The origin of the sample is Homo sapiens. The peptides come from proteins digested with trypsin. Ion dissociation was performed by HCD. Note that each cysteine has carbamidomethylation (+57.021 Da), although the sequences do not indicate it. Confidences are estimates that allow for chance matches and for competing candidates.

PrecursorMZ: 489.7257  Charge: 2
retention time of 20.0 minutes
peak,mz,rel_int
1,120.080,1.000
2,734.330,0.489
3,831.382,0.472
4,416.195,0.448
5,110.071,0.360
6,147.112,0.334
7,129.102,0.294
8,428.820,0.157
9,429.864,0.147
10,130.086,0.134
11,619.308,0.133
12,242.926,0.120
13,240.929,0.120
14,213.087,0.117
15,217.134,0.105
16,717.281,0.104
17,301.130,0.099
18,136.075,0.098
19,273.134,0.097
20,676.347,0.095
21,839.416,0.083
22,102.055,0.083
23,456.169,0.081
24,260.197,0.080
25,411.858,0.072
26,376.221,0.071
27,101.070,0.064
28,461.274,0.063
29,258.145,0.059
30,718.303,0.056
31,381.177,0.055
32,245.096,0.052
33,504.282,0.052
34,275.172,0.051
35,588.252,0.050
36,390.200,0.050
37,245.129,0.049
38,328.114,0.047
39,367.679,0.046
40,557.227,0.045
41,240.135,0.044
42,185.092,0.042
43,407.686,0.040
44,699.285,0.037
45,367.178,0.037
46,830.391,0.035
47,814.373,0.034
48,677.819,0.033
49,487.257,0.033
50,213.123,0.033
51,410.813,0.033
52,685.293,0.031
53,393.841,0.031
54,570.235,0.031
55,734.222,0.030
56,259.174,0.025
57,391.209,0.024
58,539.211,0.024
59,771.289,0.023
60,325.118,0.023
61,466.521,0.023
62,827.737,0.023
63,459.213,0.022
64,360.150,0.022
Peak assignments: Imm-Q = 101.070, Imm-F = 120.080, y1-H2O = 129.102, y1-NH3 = 130.086, y1 = 147.112, internal PD-CO = 185.092, internal PD = 213.087, a2 = 217.134, b2 = 245.129, y2-NH3 = 258.145, y2 = 275.172, internal PDD = 328.114, b3 = 360.150, y3 = 376.221, y7-NH3²⁺ = 407.686, y7²⁺ = 416.195, y4-NH3 = 487.257, y4 = 504.282, y5 = 619.308, y6 = 734.330, y7-NH3 = 814.373, y7 = 831.382
Suggested sequence: FPDDQTQK 90%
Elemental formula: C42H63N11O16 | Calculated mass: 977.4454 Da | Share of listed intensity explained: 60% | Cleavages seen: 7 of 7 | From protein: Golgin subfamily A member 4 (GOLGA4, Q13439) | Measured neutral mass: 977.437 Da